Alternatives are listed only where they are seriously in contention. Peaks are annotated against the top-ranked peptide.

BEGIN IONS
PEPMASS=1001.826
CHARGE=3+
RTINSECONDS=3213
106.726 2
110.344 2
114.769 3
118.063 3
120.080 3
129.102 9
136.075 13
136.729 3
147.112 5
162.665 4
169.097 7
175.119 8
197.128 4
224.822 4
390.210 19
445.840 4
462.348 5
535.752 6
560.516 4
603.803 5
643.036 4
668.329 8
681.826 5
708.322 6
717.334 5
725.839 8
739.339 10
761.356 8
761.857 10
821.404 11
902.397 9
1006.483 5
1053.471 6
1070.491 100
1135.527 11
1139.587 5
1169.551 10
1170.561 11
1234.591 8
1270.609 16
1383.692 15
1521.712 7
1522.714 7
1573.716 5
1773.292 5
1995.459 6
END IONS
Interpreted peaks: y1+ +R 175.12; y3+ +SQ 390.21; y6+ +FSD 739.34; y7+ +Y 902.40; y9+ +PA 1070.49; y9++ 535.75; y10+ +V 1169.55; y11+ +T 1270.61; y12+ +I 1383.69; b6+ 708.32; b7+ +L 821.40; b9+ +GQ 1006.48; b10+ +E 1135.53; b11+ +V 1234.59; b12++ +T 668.33; b13++ +D 725.84; b14+ +A 1521.71; b14++ 761.36; y9-NH3+ 1053.47; b13-NH3++ 717.33; internal PA 169.10; internal VP 197.13; imm F 120.08; imm Y 136.08; b14++ M+1 761.86; y10+ M+1 1170.56; b14+ M+1 1522.71
Best match: KTAEDYLGQEVTDAVITVPAYFSDSQR, probability 99%
PTMs: none; Elemental formula: C132H203N33O47; Calculated mass: 3002.4509 Da; Share of listed intensity explained: 80%; Cleavages seen: 16 of 26; Source protein: Chaperone protein DnaK (dnaK, A0A2G8I9B2); Organism: Prevotella intermedia

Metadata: The analysed material came from Prevotella intermedia ATCC 25611 = DSM 20706. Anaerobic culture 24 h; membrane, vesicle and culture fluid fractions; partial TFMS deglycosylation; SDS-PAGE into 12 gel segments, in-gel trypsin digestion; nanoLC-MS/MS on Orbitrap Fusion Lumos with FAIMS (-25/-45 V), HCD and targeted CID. Conditions of this sample: strain: ATCC 25611; medium: brain-heart infusion and tryptic soy broth with hemin, vitamin K and cysteine; time: 24 h growth. The digesting enzyme was trypsin. Mass spectrometer: Orbitrap Fusion Lumos.